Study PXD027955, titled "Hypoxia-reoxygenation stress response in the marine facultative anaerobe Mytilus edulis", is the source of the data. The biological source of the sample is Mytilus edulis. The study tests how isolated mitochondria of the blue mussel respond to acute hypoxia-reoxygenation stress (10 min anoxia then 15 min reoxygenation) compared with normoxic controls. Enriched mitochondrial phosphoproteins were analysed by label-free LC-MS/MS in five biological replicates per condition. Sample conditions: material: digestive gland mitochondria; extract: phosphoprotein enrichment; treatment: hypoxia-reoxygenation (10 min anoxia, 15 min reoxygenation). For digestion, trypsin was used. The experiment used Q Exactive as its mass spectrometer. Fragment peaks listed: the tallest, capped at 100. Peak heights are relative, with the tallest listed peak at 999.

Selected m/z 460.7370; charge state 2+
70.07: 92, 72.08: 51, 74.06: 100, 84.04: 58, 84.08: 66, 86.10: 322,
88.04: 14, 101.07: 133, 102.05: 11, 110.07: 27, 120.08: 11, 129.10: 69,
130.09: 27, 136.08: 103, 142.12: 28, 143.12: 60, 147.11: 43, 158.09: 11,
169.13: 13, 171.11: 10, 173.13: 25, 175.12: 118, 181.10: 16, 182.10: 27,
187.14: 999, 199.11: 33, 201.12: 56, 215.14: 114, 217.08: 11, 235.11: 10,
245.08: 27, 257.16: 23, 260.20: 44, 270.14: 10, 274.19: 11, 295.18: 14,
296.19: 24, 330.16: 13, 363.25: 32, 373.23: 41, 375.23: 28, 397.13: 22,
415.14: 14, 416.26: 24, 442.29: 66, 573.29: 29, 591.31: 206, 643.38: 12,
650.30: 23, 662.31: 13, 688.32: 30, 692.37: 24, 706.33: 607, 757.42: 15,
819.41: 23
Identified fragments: a2 at 187.14; y6 at 706.33; imm(L/I) at 86.10; y5 at 591.31; y1 at 175.12; b2 at 215.14; a1 at 74.06; imm(E-H2O) at 84.04; internal-TV at 201.12; imm(V) at 72.08; y6-H2O at 688.32; y5-H2O at 573.29; y3 at 375.23; internal-DE at 245.08; internal-TV-CO at 173.13; y2-NH3 at 257.16; y7 at 819.41; imm(D) at 88.04; b3 at 330.16; imm(E) at 102.05; internal-ES at 217.08; y2 at 274.19; y1-NH3 at 158.09
Interpretation: TLDESTVR, confident, 99%
Modifications: none
Mass error: -1.8 ppm
Explained intensity: 72%
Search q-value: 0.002